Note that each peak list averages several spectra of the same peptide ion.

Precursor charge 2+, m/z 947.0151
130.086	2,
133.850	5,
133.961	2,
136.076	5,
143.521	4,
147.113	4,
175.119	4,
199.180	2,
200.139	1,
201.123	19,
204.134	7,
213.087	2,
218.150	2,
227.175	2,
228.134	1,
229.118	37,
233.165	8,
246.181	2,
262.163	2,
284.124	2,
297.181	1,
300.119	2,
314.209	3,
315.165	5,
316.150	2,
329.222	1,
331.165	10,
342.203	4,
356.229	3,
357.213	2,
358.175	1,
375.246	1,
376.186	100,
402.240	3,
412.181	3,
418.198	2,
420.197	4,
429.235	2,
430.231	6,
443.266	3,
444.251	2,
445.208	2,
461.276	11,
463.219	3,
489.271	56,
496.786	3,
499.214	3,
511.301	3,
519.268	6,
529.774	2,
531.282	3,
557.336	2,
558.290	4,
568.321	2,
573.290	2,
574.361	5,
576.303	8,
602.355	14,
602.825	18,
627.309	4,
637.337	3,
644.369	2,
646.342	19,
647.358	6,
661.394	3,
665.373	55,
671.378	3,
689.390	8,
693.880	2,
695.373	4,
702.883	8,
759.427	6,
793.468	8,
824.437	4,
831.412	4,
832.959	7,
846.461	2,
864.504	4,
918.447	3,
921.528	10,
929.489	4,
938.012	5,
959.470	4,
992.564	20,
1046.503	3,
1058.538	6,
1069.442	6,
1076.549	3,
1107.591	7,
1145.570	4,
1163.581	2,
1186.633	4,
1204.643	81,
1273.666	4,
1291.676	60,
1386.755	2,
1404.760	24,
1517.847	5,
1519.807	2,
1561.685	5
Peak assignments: 147.113 (y(1) +K), 246.181 (y(2) +V), 511.301 (y(4) +HQ), 568.321 (y(5) +G), 665.373 (y(6) +P), 793.468 (y(7) +K), 864.504 (y(8) +A), 921.528 (y(9) +G), 992.564 (y(10) +A), 496.786 (y(10) 2+), 1107.591 (y(11) +D), 1204.643 (y(12) +P), 602.825 (y(12) 2+), 1291.676 (y(13) +S), 646.342 (y(13) 2+), 1404.760 (y(14) +L), 702.883 (y(14) 2+), 1517.847 (y(15) +L), 759.427 (y(15) 2+), 832.959 (y(16) 2+ +F), 229.118 (b(2) +DI), 376.186 (b(3) +F), 489.271 (b(4) +L), 602.355 (b(5) +L), 689.390 (b(6) +S), 130.086 (y(1)-NH3), 356.229 (y(3)-H2O), 357.213 (y(3)-NH3), 1186.633 (y(12)-H2O), 1273.666 (y(13)-H2O), 637.337 (y(13)-H2O 2+), 1386.755 (y(14)-H2O), 693.880 (y(14)-H2O 2+), 358.175 (b(3)-H2O), 671.378 (b(6)-H2O), 201.123 (a(2)), 461.276 (a(4)), 574.361 (a(5)), 661.394 (a(6)), 938.012 (precursor-H2O 2+), 199.180 (int. LL-CO), 200.139 (int. AK), 213.087 (int. PD), 227.175 (int. LL), 228.134 (int. QV), 284.124 (int. PDA), 300.119 (int. SPD), 314.209 (int. LLS), 412.181 (int. PDAGA), 420.197 (int. PGHQ), 519.268 (int. PGHQV)
Putative peptide: DIFLLSPDAGAKPGHQVK, very strong
Protein: Methionine--tRNA ligase (metG, P00959); Position in protein: 660-677

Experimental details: This sample is of Escherichia coli origin. Acquired with HCD fragmentation.